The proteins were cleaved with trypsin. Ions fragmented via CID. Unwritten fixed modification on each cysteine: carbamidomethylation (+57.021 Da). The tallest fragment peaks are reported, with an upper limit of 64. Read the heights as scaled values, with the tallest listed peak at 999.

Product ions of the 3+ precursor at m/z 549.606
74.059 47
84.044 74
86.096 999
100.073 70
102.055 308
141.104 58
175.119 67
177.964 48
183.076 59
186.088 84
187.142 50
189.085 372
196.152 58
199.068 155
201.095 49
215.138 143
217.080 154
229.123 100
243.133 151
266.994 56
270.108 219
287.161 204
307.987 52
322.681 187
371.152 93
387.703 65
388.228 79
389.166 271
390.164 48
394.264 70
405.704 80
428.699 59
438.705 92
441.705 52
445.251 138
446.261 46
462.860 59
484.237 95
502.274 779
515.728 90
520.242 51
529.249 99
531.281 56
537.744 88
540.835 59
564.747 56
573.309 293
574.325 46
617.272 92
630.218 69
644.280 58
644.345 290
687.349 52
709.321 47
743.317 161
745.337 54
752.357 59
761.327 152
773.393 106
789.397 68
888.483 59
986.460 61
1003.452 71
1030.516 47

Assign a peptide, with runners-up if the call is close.
  DTATIDGSLEAAGGNVR (99%)

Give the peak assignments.
- 74.06: imm. T
- 84.04: imm. E-18
- 86.10: imm. L/I
- 102.06: imm. E
- 175.12: y(1)
- 186.09: internal AGG
- 187.14: internal TI-28
- 189.09: a(2)
- 199.07: b(2)-18
- 215.14: internal TI
- 217.08: b(2)
- 243.13: internal LE
- 270.11: b(3)-18
- 287.16: y(6)^2+
- 322.68: y(7)^2+
- 371.15: b(4)-18
- 388.23: y(3)
- 389.17: b(4)
- 445.25: y(4)
- 484.24: b(5)-18
- 502.27: y(5)
- 573.31: y(6)
- 617.27: b(6)
- 644.35: y(7)
- 743.32: b(8)-18
- 761.33: b(8)
- 773.39: y(8)
- 1003.45: b(10)
- 1030.52: y(11)